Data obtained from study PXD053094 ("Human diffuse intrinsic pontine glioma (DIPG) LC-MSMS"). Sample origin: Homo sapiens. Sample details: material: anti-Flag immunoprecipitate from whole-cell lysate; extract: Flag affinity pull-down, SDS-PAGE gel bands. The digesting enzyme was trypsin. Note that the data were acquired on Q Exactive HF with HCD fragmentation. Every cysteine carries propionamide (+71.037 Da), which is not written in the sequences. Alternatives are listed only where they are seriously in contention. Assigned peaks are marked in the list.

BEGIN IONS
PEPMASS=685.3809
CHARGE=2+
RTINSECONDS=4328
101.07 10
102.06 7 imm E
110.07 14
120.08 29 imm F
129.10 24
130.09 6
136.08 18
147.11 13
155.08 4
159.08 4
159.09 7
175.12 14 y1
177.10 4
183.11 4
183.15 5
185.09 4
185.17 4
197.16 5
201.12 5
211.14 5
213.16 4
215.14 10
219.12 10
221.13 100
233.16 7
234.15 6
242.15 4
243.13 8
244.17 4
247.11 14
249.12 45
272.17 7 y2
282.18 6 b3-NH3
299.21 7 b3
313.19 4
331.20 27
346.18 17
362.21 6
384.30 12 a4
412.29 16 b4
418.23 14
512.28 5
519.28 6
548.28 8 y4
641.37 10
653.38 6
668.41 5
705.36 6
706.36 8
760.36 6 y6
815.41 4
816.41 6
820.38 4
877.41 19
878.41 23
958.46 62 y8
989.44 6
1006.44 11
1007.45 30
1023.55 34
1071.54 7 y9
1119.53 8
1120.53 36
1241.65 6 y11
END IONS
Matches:
* KGLLPTPDEFPR	firm, 99%
Mods: none | Chemical formula: C63H100N16O18 | Error: +5.2 ppm | Cleavages seen: 7 of 11 | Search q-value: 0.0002 | Source protein: pre-mRNA 3' end processing protein WDR33 (WDR33, Q9C0J8) | Protein positions: 1161-1172 | Species: Homo sapiens | Precursor neutral mass: 1368.747 Da | Order not shown by the fragments: G2-L3, P5-T6, P7-D8, E9-F10